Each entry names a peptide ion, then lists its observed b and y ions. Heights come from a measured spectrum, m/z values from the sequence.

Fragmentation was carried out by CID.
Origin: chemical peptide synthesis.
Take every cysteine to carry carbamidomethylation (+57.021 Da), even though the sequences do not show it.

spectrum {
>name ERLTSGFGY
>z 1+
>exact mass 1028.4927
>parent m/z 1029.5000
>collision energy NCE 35
m/z=386.171, RelativeIntensity=10, label=y3 / m/z=399.235, RelativeIntensity=20, label=b3 / m/z=443.193, RelativeIntensity=10, label=y4 / m/z=500.283, RelativeIntensity=30, label=b4 / m/z=530.225, RelativeIntensity=40, label=y5 / m/z=587.315, RelativeIntensity=30, label=b5 / m/z=631.272, RelativeIntensity=20, label=y6 / m/z=644.336, RelativeIntensity=30, label=b6
m/z=744.356, RelativeIntensity=30, label=y7 / m/z=791.405, RelativeIntensity=60, label=b7 / m/z=848.426, RelativeIntensity=440, label=b8 / m/z=900.457, RelativeIntensity=999, label=y8
}

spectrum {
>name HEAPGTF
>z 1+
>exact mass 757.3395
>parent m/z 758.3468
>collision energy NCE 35
m/z=267.134, RelativeIntensity=220, label=y2 / m/z=338.146, RelativeIntensity=539, label=b3 / m/z=421.208, RelativeIntensity=559, label=y4 / m/z=435.199, RelativeIntensity=10, label=b4 / m/z=492.245, RelativeIntensity=999, label=y5 / m/z=593.268, RelativeIntensity=180, label=b6
}

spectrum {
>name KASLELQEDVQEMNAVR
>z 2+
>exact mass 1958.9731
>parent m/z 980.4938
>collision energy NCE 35
m/z=287.171, RelativeIntensity=13, label=b3 / m/z=345.224, RelativeIntensity=26, label=y3 / m/z=400.255, RelativeIntensity=39, label=b4 / m/z=450.245, RelativeIntensity=26, label=b8++ / m/z=459.267, RelativeIntensity=145, label=y4 / m/z=473.742, RelativeIntensity=13, label=y8++ / m/z=507.759, RelativeIntensity=13, label=b9++ / m/z=529.298, RelativeIntensity=105, label=b5
m/z=531.256, RelativeIntensity=26, label=y9++ / m/z=557.293, RelativeIntensity=39, label=b10++ / m/z=590.308, RelativeIntensity=237, label=y5 / m/z=595.777, RelativeIntensity=39, label=y10++ / m/z=621.322, RelativeIntensity=26, label=b11++ / m/z=642.382, RelativeIntensity=237, label=b6 / m/z=659.806, RelativeIntensity=92, label=y11++ / m/z=685.844, RelativeIntensity=26, label=b12++
m/z=716.348, RelativeIntensity=53, label=y12++ / m/z=719.350, RelativeIntensity=421, label=y6 / m/z=751.364, RelativeIntensity=13, label=b13++ / m/z=770.441, RelativeIntensity=237, label=b7 / m/z=780.870, RelativeIntensity=39, label=y13++ / m/z=808.385, RelativeIntensity=145, label=b14++ / m/z=837.412, RelativeIntensity=131, label=y14++ / m/z=843.904, RelativeIntensity=145, label=b15++
m/z=847.409, RelativeIntensity=723, label=y7 / m/z=880.928, RelativeIntensity=92, label=y15++ / m/z=893.438, RelativeIntensity=66, label=b16++ / m/z=899.483, RelativeIntensity=276, label=b8 / m/z=916.446, RelativeIntensity=552, label=y16++ / m/z=946.477, RelativeIntensity=999, label=y8 / m/z=1014.510, RelativeIntensity=500, label=b9 / m/z=1061.504, RelativeIntensity=697, label=y9
m/z=1113.579, RelativeIntensity=223, label=b10 / m/z=1190.547, RelativeIntensity=736, label=y10 / m/z=1241.637, RelativeIntensity=131, label=b11 / m/z=1318.606, RelativeIntensity=592, label=y11 / m/z=1370.680, RelativeIntensity=197, label=b12 / m/z=1431.690, RelativeIntensity=710, label=y12 / m/z=1501.720, RelativeIntensity=118, label=b13 / m/z=1560.732, RelativeIntensity=184, label=y13
m/z=1615.763, RelativeIntensity=53, label=b14 / m/z=1673.816, RelativeIntensity=53, label=y14 / m/z=1686.800, RelativeIntensity=66, label=b15 / m/z=1760.848, RelativeIntensity=66, label=y15 / m/z=1785.869, RelativeIntensity=210, label=b16 / m/z=1831.885, RelativeIntensity=53, label=y16
}

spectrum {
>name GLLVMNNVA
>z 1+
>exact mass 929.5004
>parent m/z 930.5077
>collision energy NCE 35
m/z=514.306, RelativeIntensity=37, label=b5 / m/z=548.250, RelativeIntensity=92, label=y5 / m/z=628.349, RelativeIntensity=37, label=b6 / m/z=647.318, RelativeIntensity=92, label=y6 / m/z=742.392, RelativeIntensity=111, label=b7 / m/z=760.402, RelativeIntensity=55, label=y7 / m/z=841.460, RelativeIntensity=999, label=b8
}

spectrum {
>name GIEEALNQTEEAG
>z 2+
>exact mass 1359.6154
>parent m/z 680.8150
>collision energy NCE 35
m/z=276.119, RelativeIntensity=20, label=y3 / m/z=300.155, RelativeIntensity=20, label=b3 / m/z=405.162, RelativeIntensity=10, label=y4 / m/z=429.198, RelativeIntensity=50, label=b4 / m/z=500.235, RelativeIntensity=260, label=b5 / m/z=506.209, RelativeIntensity=80, label=y5 / m/z=613.319, RelativeIntensity=939, label=b6 / m/z=634.268, RelativeIntensity=190, label=y6
m/z=727.362, RelativeIntensity=70, label=b7 / m/z=748.311, RelativeIntensity=999, label=y7 / m/z=855.421, RelativeIntensity=80, label=b8 / m/z=861.395, RelativeIntensity=100, label=y8 / m/z=932.432, RelativeIntensity=100, label=y9 / m/z=956.468, RelativeIntensity=20, label=b9 / m/z=1061.475, RelativeIntensity=30, label=y10 / m/z=1085.511, RelativeIntensity=40, label=b10
m/z=1214.554, RelativeIntensity=70, label=b11
}

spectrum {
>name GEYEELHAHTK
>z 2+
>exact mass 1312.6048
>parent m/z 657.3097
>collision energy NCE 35
m/z=248.160, RelativeIntensity=130, label=y2 / m/z=350.135, RelativeIntensity=90, label=b3 / m/z=385.219, RelativeIntensity=150, label=y3 / m/z=418.225, RelativeIntensity=30, label=y7++ / m/z=456.257, RelativeIntensity=330, label=y4 / m/z=465.204, RelativeIntensity=40, label=b8++ / m/z=479.177, RelativeIntensity=60, label=b4 / m/z=482.746, RelativeIntensity=70, label=y8++
m/z=533.733, RelativeIntensity=60, label=b9++ / m/z=564.278, RelativeIntensity=999, label=y9++ / m/z=584.257, RelativeIntensity=180, label=b10++ / m/z=593.315, RelativeIntensity=639, label=y5 / m/z=608.220, RelativeIntensity=90, label=b5 / m/z=628.799, RelativeIntensity=260, label=y10++ / m/z=706.399, RelativeIntensity=340, label=y6 / m/z=721.304, RelativeIntensity=90, label=b6
m/z=835.442, RelativeIntensity=360, label=y7 / m/z=858.363, RelativeIntensity=360, label=b7 / m/z=929.400, RelativeIntensity=270, label=b8 / m/z=964.485, RelativeIntensity=200, label=y8 / m/z=1066.459, RelativeIntensity=260, label=b9 / m/z=1127.548, RelativeIntensity=90, label=y9 / m/z=1167.506, RelativeIntensity=120, label=b10
}

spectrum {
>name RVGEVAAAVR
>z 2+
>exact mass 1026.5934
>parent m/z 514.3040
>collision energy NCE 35
m/z=175.119, RelativeIntensity=448, label=y1 / m/z=313.198, RelativeIntensity=103, label=b3 / m/z=342.195, RelativeIntensity=138, label=b7++ / m/z=345.224, RelativeIntensity=69, label=y3 / m/z=377.714, RelativeIntensity=138, label=b8++ / m/z=416.262, RelativeIntensity=138, label=y4 / m/z=427.248, RelativeIntensity=69, label=b9++ / m/z=436.253, RelativeIntensity=103, label=y9++
m/z=442.241, RelativeIntensity=551, label=b4 / m/z=487.299, RelativeIntensity=344, label=y5 / m/z=541.309, RelativeIntensity=103, label=b5 / m/z=586.367, RelativeIntensity=655, label=y6 / m/z=612.346, RelativeIntensity=241, label=b6 / m/z=683.383, RelativeIntensity=482, label=b7 / m/z=715.410, RelativeIntensity=69, label=y7 / m/z=754.421, RelativeIntensity=930, label=b8
m/z=772.431, RelativeIntensity=551, label=y8 / m/z=853.489, RelativeIntensity=999, label=b9 / m/z=871.500, RelativeIntensity=620, label=y9
}

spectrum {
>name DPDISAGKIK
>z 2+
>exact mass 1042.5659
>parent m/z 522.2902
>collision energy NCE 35
m/z=213.087, RelativeIntensity=30, label=b2 / m/z=328.114, RelativeIntensity=100, label=b3 / m/z=416.250, RelativeIntensity=60, label=y8++ / m/z=441.198, RelativeIntensity=40, label=b4 / m/z=445.313, RelativeIntensity=30, label=y4 / m/z=464.777, RelativeIntensity=999, label=y9++ / m/z=516.350, RelativeIntensity=20, label=y5 / m/z=603.382, RelativeIntensity=220, label=y6
m/z=716.466, RelativeIntensity=80, label=y7 / m/z=784.384, RelativeIntensity=10, label=b8 / m/z=831.493, RelativeIntensity=30, label=y8 / m/z=897.468, RelativeIntensity=30, label=b9
}

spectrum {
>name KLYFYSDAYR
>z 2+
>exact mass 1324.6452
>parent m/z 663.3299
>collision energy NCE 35
m/z=242.186, RelativeIntensity=80, label=b2 / m/z=338.182, RelativeIntensity=20, label=y2 / m/z=387.674, RelativeIntensity=110, label=y6++ / m/z=405.250, RelativeIntensity=80, label=b3 / m/z=409.219, RelativeIntensity=330, label=y3 / m/z=459.224, RelativeIntensity=20, label=b7++ / m/z=461.209, RelativeIntensity=20, label=y7++ / m/z=494.742, RelativeIntensity=10, label=b8++
m/z=524.246, RelativeIntensity=100, label=y4 / m/z=542.740, RelativeIntensity=40, label=y8++ / m/z=552.318, RelativeIntensity=130, label=b4 / m/z=576.274, RelativeIntensity=20, label=b9++ / m/z=599.282, RelativeIntensity=70, label=y9++ / m/z=611.278, RelativeIntensity=280, label=y5 / m/z=715.381, RelativeIntensity=100, label=b5 / m/z=774.342, RelativeIntensity=460, label=y6
m/z=802.413, RelativeIntensity=30, label=b6 / m/z=917.440, RelativeIntensity=310, label=b7 / m/z=921.410, RelativeIntensity=589, label=y7 / m/z=988.477, RelativeIntensity=30, label=b8 / m/z=1084.473, RelativeIntensity=999, label=y8 / m/z=1151.541, RelativeIntensity=40, label=b9 / m/z=1197.557, RelativeIntensity=529, label=y9
}

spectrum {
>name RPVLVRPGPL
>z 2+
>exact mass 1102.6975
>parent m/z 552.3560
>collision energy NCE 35
m/z=229.155, RelativeIntensity=320, label=y2 / m/z=254.161, RelativeIntensity=30, label=b2 / m/z=270.169, RelativeIntensity=40, label=y5++ / m/z=283.195, RelativeIntensity=20, label=b5++ / m/z=286.176, RelativeIntensity=60, label=y3 / m/z=319.703, RelativeIntensity=30, label=y6++ / m/z=353.230, RelativeIntensity=50, label=b3 / m/z=361.245, RelativeIntensity=150, label=b6++
m/z=383.229, RelativeIntensity=470, label=y4 / m/z=409.772, RelativeIntensity=70, label=b7++ / m/z=425.779, RelativeIntensity=60, label=y8++ / m/z=438.282, RelativeIntensity=160, label=b8++ / m/z=466.314, RelativeIntensity=120, label=b4 / m/z=474.305, RelativeIntensity=200, label=y9++ / m/z=486.809, RelativeIntensity=619, label=b9++ / m/z=539.330, RelativeIntensity=40, label=y5
m/z=565.382, RelativeIntensity=140, label=b5 / m/z=638.398, RelativeIntensity=90, label=y6 / m/z=721.483, RelativeIntensity=130, label=b6 / m/z=751.482, RelativeIntensity=200, label=y7 / m/z=818.536, RelativeIntensity=70, label=b7 / m/z=850.551, RelativeIntensity=120, label=y8 / m/z=875.557, RelativeIntensity=30, label=b8 / m/z=947.604, RelativeIntensity=999, label=y9
m/z=972.610, RelativeIntensity=70, label=b9
}

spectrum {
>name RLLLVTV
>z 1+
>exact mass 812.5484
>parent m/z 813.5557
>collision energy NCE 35
m/z=270.192, RelativeIntensity=70, label=b2 / m/z=383.277, RelativeIntensity=190, label=b3 / m/z=431.286, RelativeIntensity=80, label=y4 / m/z=496.361, RelativeIntensity=270, label=b4 / m/z=595.429, RelativeIntensity=539, label=b5 / m/z=696.477, RelativeIntensity=999, label=b6
}

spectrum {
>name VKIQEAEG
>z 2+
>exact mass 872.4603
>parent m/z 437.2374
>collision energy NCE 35
m/z=205.082, RelativeIntensity=88, label=y2 / m/z=228.171, RelativeIntensity=206, label=b2 / m/z=276.119, RelativeIntensity=88, label=y3 / m/z=335.200, RelativeIntensity=59, label=b6++ / m/z=341.255, RelativeIntensity=59, label=b3 / m/z=399.721, RelativeIntensity=999, label=b7++ / m/z=405.162, RelativeIntensity=397, label=y4 / m/z=469.313, RelativeIntensity=338, label=b4
m/z=533.220, RelativeIntensity=103, label=y5 / m/z=598.356, RelativeIntensity=162, label=b5 / m/z=646.304, RelativeIntensity=353, label=y6 / m/z=669.393, RelativeIntensity=264, label=b6 / m/z=774.399, RelativeIntensity=29, label=y7 / m/z=798.436, RelativeIntensity=73, label=b7
}

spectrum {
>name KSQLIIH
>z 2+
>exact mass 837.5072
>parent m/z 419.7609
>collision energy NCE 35
m/z=156.077, RelativeIntensity=870, label=y1 / m/z=216.134, RelativeIntensity=74, label=b2 / m/z=269.161, RelativeIntensity=351, label=y2 / m/z=312.197, RelativeIntensity=19, label=y5++ / m/z=344.193, RelativeIntensity=37, label=b3 / m/z=355.713, RelativeIntensity=37, label=y6++ / m/z=382.245, RelativeIntensity=130, label=y3 / m/z=457.277, RelativeIntensity=55, label=b4
m/z=495.329, RelativeIntensity=148, label=y4 / m/z=570.361, RelativeIntensity=240, label=b5 / m/z=623.388, RelativeIntensity=148, label=y5 / m/z=683.445, RelativeIntensity=925, label=b6 / m/z=710.420, RelativeIntensity=999, label=y6
}